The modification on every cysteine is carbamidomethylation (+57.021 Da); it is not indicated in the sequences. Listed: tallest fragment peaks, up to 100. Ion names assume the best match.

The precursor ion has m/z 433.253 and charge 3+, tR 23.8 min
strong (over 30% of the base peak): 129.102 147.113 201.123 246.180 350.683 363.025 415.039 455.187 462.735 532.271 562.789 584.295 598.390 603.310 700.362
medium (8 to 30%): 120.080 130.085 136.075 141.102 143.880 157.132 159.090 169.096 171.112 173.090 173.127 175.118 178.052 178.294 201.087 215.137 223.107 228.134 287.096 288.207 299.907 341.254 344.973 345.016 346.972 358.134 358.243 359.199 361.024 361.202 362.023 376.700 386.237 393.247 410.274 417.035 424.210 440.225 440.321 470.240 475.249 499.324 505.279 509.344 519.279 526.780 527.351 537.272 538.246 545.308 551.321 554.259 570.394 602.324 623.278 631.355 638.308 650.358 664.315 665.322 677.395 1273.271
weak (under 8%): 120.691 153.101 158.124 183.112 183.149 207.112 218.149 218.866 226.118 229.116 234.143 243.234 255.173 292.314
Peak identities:
147.113 y1
246.180 y2
361.202 y3
475.249 y4
532.271 y5
603.310 y6
700.362 y7
350.683 y7++
341.254 b3
440.321 b4
527.351 b5
598.390 b6
129.102 y1-H2O
130.085 y1-NH3
470.240 y10-H2O++
509.344 b5-H2O
255.173 b5-H2O++
570.394 a6
226.118 internal PAG
287.096 internal GND
358.134 internal AGND
455.187 internal PAGND
554.259 internal PAGNDV
Proposed peptide: KVLVSAPAGNDVK, 0.99
Modifications: none | Elemental formula: C57H100N16O18 | Calculated monoisotopic mass: 1296.7402 Da | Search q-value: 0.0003 | Order not fixed by the main ion series: K1-L3

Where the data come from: Enzyme used for proteolysis: trypsin. Tandem mass spectra were obtained on LTQ Orbitrap Elite by means of HCD fragmentation.